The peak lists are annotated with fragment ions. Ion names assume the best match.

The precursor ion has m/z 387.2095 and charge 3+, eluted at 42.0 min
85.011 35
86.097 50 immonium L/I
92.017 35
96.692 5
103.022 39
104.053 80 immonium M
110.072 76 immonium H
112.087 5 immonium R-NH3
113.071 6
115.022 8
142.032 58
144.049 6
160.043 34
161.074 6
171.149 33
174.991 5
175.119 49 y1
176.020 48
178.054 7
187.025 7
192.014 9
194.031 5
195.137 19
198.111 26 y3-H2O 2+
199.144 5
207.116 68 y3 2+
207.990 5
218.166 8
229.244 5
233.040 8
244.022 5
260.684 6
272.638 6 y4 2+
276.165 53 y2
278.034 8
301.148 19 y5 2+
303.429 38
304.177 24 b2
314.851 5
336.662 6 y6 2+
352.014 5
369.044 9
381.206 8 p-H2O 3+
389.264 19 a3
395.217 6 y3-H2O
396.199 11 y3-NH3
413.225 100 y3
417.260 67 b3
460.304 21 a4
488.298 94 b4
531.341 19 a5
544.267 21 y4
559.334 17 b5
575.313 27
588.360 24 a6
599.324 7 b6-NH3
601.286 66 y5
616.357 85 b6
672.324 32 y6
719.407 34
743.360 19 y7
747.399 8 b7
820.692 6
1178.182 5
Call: RFIAAGMHTR
Estimated confidence: confident, 99%
Competing matches: none
Chemical formula: C50H82N18O12S; Bonds covered: 8 of 9; Taxon: Drosophila virilis; Observed mass: 1158.607 Da

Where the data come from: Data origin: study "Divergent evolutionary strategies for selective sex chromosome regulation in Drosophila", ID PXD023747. Sample origin: Drosophila virilis. Sample details: treatment: FLAG-only control pull-down; extract: anti-FLAG affinity purification, on-bead tryptic digest. Digest: trypsin. MS instrument: Q Exactive HF | fragmentation: HCD.